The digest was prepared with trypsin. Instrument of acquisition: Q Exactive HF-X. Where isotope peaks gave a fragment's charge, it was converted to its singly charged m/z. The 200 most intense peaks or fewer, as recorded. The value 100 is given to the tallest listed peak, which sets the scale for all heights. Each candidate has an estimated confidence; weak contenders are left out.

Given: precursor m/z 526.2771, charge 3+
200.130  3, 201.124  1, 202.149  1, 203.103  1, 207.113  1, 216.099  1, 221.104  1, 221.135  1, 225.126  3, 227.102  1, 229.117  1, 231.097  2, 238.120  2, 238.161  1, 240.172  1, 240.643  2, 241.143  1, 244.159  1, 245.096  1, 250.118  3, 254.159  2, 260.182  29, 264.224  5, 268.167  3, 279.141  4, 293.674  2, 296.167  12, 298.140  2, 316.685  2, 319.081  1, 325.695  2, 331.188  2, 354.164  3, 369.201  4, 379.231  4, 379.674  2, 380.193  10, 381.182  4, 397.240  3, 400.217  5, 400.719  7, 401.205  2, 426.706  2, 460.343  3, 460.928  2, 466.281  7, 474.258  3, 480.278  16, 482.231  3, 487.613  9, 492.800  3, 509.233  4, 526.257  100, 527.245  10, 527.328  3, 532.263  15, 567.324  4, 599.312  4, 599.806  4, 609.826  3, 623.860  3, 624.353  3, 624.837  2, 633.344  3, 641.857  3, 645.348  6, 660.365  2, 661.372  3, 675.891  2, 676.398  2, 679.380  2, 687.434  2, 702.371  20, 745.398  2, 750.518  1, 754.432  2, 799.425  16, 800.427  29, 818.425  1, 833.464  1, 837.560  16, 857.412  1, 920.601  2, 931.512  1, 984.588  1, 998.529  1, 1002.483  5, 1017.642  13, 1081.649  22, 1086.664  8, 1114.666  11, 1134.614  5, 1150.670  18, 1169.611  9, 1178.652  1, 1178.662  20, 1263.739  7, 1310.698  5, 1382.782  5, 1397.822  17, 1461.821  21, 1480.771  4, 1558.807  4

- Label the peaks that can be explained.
  216.10 is b2 | 264.22 is y2 | 460.34 is y4 | 492.80 is y8²⁺ | 624.84 is y10²⁺ | 675.89 is y12-H3PO4²⁺ | 676.40 is y12-H3PO4²⁺ M+1 | 750.52 is y6 | 837.56 is y7 | 920.60 is y8-CH4SO | 984.59 is y8 | 1081.65 is y9 | 1150.67 is y10-H3PO4 | 1263.74 is y11-H3PO4

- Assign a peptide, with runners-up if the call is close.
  {"QSLS[+79.9663]PM[+15.9949]SQR[+6.0201]PVLK[+4.0251]": "95%", "QS[+79.9663]LSPM[+15.9949]SQR[+6.0201]PVLK[+4.0251]": "5%"}
The site of the modification is ambiguous.